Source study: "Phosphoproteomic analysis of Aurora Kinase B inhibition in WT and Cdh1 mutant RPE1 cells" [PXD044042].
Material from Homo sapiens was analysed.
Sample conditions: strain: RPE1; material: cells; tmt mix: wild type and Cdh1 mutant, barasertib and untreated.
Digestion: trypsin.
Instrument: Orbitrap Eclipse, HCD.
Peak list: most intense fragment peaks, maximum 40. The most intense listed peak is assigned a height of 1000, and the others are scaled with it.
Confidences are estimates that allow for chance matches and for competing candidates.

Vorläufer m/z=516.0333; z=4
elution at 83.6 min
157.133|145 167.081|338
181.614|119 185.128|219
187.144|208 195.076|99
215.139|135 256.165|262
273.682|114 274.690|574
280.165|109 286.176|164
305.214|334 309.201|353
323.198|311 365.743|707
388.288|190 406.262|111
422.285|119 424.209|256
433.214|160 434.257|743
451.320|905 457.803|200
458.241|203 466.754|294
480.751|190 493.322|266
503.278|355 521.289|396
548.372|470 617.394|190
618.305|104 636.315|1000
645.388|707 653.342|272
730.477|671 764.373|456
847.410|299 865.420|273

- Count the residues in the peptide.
  It has 13 residues.

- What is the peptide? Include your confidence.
  (tmtpro)-ESDQTLAALLS(ph)PK(tmtpro) [99%]

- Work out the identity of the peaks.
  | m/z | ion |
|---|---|
| 157.133 | int(LA-28) |
| 185.128 | int(LA) |
| 187.144 | int(TL-28) |
| 215.139 | int(TL) |
| 256.165 | int(LAA) |
| 274.690 | y2^2+ |
| 286.176 | int(TLA) |
| 305.214 | intact tag |
| 309.201 | y3-98^2+ |
| 365.743 | y4-98^2+ |
| 406.262 | a1 |
| 422.285 | y5-98^2+ |
| 434.257 | b1 |
| 451.320 | y1 |
| 457.803 | y6-98^2+ |
| 493.322 | y7-98^2+ |
| 503.278 | b2-18 |
| 521.289 | b2 |
| 548.372 | y2 |
| 617.394 | y3-98 |
| 618.305 | b3-18 |
| 636.315 | b3 |
| 730.477 | y4-98 |
| 764.373 | b4 |
| 847.410 | b5-18 |
| 865.420 | b5 |

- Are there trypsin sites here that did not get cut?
  None were missed.